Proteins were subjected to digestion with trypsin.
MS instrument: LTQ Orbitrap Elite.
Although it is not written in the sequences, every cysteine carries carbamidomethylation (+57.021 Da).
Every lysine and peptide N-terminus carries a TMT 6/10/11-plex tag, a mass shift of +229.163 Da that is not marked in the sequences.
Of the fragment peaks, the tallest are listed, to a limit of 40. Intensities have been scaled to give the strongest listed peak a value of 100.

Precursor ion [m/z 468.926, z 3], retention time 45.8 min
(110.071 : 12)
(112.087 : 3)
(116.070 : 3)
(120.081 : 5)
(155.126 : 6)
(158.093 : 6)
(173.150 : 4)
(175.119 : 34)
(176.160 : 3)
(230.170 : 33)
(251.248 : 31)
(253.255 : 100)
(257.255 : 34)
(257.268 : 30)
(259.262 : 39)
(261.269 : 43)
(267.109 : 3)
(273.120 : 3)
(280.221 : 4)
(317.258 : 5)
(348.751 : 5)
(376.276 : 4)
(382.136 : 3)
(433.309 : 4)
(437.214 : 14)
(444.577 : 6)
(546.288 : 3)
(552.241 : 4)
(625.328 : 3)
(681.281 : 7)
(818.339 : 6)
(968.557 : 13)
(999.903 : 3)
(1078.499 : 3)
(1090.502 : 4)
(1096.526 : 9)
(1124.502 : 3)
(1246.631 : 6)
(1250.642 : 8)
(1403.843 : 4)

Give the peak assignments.
110.071	H immonium
112.087	R-17 immonium
120.081	F immonium
158.093	y1-17
175.119	y1
230.170	cleaved tag
273.120	y2-17
382.136	internal HED
437.214	y3
552.241	y4
681.281	y5
818.339	y6
968.557	b4

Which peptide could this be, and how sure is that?
KHEDFDR
Assignment confidence: 0.99

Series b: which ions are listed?
b4.

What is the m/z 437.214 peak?
m/z: 437.214 | Ion: y3 | Description: the last 3 residues (FDR), charge 1+

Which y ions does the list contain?
y1, y3, y4, y5 and y6.